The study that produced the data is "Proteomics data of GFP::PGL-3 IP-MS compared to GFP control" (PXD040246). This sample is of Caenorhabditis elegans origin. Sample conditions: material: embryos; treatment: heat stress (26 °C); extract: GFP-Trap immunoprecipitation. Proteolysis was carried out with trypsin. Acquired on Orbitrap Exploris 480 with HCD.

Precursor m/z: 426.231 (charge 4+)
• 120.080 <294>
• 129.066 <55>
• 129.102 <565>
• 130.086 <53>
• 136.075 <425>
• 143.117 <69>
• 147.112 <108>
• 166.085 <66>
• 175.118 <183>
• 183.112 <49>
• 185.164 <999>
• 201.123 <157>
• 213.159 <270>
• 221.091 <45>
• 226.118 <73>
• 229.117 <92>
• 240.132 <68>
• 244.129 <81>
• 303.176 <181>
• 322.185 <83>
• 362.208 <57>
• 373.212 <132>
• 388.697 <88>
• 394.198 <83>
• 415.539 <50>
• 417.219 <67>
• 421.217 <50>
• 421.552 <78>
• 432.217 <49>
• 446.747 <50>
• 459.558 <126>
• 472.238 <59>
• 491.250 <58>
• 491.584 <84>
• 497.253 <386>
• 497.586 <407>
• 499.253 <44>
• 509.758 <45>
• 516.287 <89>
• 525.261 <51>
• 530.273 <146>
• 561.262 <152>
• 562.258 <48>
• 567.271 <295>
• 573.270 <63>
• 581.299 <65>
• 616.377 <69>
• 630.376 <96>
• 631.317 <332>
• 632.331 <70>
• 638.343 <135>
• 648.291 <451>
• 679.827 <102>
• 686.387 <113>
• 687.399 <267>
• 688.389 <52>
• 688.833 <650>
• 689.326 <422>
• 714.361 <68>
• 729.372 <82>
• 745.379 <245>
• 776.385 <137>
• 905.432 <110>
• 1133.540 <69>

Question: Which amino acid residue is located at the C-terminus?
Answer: Arginine, R.

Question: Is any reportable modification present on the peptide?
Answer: No modification to report.

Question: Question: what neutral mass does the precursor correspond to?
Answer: Using (m/z − 1.00728) × 4, the mass is 1700.895 Da.

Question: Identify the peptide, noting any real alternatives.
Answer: {"LVLDKDLEKSEEQR": "99%"}

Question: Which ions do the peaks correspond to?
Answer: y1 +R (175.118), y2 +Q (303.176), y3 +E (432.217), y4 +E (561.262), y5 +S (648.291), y6 +K (776.385), y6²⁺ (388.697), y7 +E (905.432), y8²⁺ +L (509.758), y9 +D (1133.540), y9²⁺ (567.271), y10²⁺ +K (631.317), y10³⁺ (421.217), y11²⁺ +D (688.833), y11³⁺ (459.558), y12²⁺ +L (745.379), y12³⁺ (497.253), y13³⁺ +V (530.273), b2 +LV (213.159), y11-H2O²⁺ (679.827), a2 (185.164), internal LD-CO (201.123), internal LD (229.117), internal DK (244.129), internal LDKD (472.238), y12³⁺ iso1 (497.586)

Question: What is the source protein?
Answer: Eukaryotic translation initiation factor 5 (C37C3.2, Q22918), residues 209 to 222.

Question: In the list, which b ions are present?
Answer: b2.

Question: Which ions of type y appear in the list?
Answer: y1, y2, y3, y4, y5, y6, y7, y8, y9, y10, y11, y12 and y13.